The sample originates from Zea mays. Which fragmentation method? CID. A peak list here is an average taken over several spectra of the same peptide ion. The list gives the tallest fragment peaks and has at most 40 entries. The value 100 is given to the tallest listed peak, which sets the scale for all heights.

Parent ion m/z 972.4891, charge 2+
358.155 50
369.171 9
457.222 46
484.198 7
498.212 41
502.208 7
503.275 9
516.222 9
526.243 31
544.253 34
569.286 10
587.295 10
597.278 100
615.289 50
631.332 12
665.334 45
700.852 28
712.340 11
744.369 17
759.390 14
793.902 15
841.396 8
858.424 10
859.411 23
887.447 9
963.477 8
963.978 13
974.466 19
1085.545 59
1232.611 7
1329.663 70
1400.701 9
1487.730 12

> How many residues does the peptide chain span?
Peptide length = 17 residues.

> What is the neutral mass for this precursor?
A neutral mass of 1942.964 Da follows from (m/z − 1.00728) × 2.

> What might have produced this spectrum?
DIEVSAPFPTQQQQEVK - 99%

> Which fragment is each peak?
358.16 = b3 | 457.22 = b4 | 503.28 = y4 | 526.24 = b5-H2O | 544.25 = b5 | 587.30 = a6 | 597.28 = b6-H2O | 615.29 = b6 | 631.33 = y5 | 665.33 = y11++ | 700.85 = y12++ | 712.34 = b7 | 744.37 = y13++ | 759.39 = y6 | 793.90 = y14++ | 841.40 = b8-H2O | 858.42 = y15++ | 859.41 = b8 | 887.45 = y7 | 963.48 = parent-H2O++ | 963.98 = parent-H2O++ 13C | 1085.55 = y9 | 1232.61 = y10 | 1329.66 = y11 | 1400.70 = y12 | 1487.73 = y13

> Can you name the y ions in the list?
y4, y5, y6, y7, y9, y10, y11, y12, y13, y14 and y15.

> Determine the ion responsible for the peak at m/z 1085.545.
Ion y9 is the peak at m/z 1085.545: the last 9 residues (PTQQQQEVK), charge 1+.